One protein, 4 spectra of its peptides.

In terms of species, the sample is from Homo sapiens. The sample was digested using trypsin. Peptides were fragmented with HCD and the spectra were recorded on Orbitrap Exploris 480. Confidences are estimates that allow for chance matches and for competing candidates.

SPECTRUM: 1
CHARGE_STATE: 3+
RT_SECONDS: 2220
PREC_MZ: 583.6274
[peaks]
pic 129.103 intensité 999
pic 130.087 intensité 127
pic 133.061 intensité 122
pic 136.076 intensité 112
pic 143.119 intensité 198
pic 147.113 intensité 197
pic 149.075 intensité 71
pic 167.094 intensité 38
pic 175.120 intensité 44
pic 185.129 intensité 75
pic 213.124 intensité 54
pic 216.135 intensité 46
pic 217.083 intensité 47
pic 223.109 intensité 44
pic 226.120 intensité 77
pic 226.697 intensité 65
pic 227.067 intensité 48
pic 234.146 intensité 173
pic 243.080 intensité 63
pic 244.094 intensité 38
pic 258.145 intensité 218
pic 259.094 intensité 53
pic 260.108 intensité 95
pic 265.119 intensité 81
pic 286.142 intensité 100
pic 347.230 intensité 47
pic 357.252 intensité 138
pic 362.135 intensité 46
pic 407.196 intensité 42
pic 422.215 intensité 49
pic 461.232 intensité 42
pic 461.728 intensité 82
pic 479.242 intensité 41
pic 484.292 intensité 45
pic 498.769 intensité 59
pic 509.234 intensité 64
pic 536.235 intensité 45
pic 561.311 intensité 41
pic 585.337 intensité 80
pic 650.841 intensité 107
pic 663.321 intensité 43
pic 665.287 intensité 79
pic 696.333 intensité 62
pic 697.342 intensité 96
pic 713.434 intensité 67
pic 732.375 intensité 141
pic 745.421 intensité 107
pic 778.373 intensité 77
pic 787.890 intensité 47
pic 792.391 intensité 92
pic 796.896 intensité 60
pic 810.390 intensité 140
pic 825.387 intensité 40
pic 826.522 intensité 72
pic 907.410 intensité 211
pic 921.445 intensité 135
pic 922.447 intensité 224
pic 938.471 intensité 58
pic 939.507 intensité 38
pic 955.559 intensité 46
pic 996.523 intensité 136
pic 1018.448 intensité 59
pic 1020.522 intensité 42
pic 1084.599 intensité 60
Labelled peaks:
y1 +K 147.113
y2 +S 234.146
y3 +I 347.230
y4 +H 484.292
y5 +T 585.337
y6 +K 713.434
y7 +L 826.522
y8 +E 955.559
y9 +E 1084.599
y11++ +SE 650.841
y12++ +Y 732.375
y13++ +E 796.896
b2 +[Carbamidomethyl]-VE 286.142
b4 +YS 536.235
b5 +E 665.287
y1-NH3 130.087
y2-H2O 216.135
y13-H2O++ 787.890
b8-H2O 1018.448
a1 129.103
a2 258.145
int(SE) 217.083
int(EE) 259.094
immonium Y 136.076
Candidate: [Carbamidomethyl]-VEYSEEELKTHISK
Conf.: probable, 85%

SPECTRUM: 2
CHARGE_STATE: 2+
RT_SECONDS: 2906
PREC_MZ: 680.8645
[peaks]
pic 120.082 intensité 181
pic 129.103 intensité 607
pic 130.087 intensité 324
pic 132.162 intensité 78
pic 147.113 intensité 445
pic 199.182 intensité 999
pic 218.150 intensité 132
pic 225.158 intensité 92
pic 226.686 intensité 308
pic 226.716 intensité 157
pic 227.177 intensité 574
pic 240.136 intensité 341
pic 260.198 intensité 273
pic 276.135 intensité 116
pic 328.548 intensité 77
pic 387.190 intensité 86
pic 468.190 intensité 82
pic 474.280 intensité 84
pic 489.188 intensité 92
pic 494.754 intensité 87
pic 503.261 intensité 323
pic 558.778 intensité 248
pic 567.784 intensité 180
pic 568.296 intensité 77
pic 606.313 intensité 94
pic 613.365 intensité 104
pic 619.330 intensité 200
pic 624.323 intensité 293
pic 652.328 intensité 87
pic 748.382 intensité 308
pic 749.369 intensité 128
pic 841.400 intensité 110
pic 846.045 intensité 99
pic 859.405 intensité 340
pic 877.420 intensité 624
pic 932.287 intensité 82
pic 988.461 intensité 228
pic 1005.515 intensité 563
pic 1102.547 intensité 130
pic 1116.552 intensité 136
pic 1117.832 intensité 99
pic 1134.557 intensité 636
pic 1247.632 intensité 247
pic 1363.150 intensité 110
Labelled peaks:
y1 +K 147.113
y2 +L 260.198
y5 +TEE 619.330
y6 +E 748.382
y7 +E 877.420
y8 +K 1005.515
y8++ 503.261
y9 +E 1134.557
y9++ 567.784
y10 +L 1247.632
y10++ 624.323
b2 +IL 227.177
y1-H2O 129.103
y1-NH3 130.087
y7-H2O 859.405
y9-H2O 1116.552
y9-H2O++ 558.778
a2 199.182
int(EKE) 387.190
int(EETE) 489.188
Candidate: ILEKEETEELK
Conf.: secure, 99%

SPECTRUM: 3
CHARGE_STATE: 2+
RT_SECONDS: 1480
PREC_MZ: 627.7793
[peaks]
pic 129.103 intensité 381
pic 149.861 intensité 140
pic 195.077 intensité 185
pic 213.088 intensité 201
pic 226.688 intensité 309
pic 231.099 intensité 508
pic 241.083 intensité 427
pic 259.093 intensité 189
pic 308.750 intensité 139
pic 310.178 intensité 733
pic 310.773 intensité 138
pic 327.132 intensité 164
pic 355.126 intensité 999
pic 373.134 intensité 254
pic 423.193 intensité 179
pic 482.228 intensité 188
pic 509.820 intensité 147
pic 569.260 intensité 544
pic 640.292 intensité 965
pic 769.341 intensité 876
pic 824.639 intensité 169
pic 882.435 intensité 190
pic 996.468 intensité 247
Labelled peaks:
y2 +YK 310.178
y4 +GD 482.228
y5 +S 569.260
y6 +A 640.292
y7 +E 769.341
y8 +L 882.435
y9 +N 996.468
b2 +EE 259.093
b3 +N 373.134
y1-H2O 129.103
b2-H2O 241.083
b3-H2O 355.126
a2 231.099
Candidate: EENLEASGDYK
Conf.: secure, 99%

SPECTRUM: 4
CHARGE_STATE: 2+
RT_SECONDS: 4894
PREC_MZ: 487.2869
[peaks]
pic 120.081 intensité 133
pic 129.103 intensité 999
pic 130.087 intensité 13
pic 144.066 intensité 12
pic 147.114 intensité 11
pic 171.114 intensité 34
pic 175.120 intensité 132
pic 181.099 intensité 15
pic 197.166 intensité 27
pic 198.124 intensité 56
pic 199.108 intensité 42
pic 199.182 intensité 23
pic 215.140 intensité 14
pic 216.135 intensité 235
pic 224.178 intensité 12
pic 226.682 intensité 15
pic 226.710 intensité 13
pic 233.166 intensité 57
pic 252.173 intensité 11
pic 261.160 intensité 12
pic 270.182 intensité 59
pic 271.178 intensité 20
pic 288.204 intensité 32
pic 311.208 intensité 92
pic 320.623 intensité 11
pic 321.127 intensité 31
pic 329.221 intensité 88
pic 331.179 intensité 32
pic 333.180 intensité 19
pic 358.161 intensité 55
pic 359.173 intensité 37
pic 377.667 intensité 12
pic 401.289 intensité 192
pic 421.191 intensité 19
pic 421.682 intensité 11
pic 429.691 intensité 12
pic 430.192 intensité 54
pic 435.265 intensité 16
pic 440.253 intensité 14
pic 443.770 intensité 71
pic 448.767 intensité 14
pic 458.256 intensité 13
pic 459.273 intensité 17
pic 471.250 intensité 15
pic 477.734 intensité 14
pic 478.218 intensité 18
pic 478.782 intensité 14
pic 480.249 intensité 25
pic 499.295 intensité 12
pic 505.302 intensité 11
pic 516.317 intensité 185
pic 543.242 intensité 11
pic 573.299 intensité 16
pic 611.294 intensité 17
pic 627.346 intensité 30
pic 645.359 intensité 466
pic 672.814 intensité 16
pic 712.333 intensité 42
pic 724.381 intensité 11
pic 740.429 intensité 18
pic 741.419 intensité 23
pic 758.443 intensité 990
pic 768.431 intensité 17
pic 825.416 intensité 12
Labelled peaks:
y1 +R 175.120
y2 +L 288.204
y3 +L 401.289
y4 +D 516.317
y5 +E 645.359
y6 +L 758.443
y7++ +K 443.770
b2 +SK 216.135
b3 +L 329.221
y2-NH3 271.178
y5-H2O 627.346
y6-H2O 740.429
y6-NH3 741.419
y7-NH3++ 435.265
b2-H2O 198.124
b2-NH3 199.108
b3-H2O 311.208
b4-H2O 440.253
int(LED) 358.161
int(LEDL) 471.250
Candidate: SKLEDLLR
Conf.: secure, 99%

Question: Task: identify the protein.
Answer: X-ray repair cross-complementing protein 6 (XRCC6, P12956).

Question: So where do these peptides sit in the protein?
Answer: EENLEASGDYK (21-31), SKLEDLLR (237-244), ILEKEETEELK (328-338), VEYSEEELKTHISK (557-570).

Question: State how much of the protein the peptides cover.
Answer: Coverage = 44/609 residues = 7%.